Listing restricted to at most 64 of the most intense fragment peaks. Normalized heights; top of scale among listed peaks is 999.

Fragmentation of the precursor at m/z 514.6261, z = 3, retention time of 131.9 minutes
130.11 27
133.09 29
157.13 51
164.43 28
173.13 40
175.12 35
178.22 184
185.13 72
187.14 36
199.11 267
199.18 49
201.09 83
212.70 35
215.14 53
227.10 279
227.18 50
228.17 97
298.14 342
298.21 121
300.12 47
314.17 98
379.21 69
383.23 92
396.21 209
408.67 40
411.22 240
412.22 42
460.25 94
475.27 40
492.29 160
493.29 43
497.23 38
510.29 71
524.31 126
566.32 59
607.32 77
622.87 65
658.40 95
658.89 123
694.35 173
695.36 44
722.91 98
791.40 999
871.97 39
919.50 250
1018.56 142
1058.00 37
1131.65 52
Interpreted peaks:
175.12	y1+
379.21	y3+
492.29	y4+
607.32	y5+
694.35	y6+
791.40	y7+
396.21	y7++
919.50	y8+
460.25	y8++
1018.56	y9+
1131.65	y10+
566.32	y10++
622.87	y11++
658.40	y12++
722.91	y13++
227.10	b2+
298.14	b3+
411.22	b4+
524.31	b5+
199.11	a2+
383.23	a4+
157.13	AI-CO internal
185.13	AI internal
199.18	II-CO internal
201.09	EA internal
227.18	II internal
228.17	VK internal
298.21	AII internal
300.12	PSD internal
314.17	EAI internal
Hits:
- PEAIIVKPSDIFGR (confidence 99%)
Elemental formula: C71H116N18O20; Calculated monoisotopic mass: 1540.8613 Da; Error: -3.1 ppm; Intensity explained: 83%; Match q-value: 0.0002; Protein match: NADH dehydrogenase [ubiquinone] 1 alpha subcomplex subunit 9, mitochondrial (NDUFA9, Q16795); Location: 196-209; Protein's organism: Homo sapiens

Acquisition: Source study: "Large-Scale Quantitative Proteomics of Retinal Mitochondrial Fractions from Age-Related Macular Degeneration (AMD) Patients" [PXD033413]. The specimen is from Homo sapiens. Enzyme: trypsin. Acquired on Orbitrap Fusion Lumos.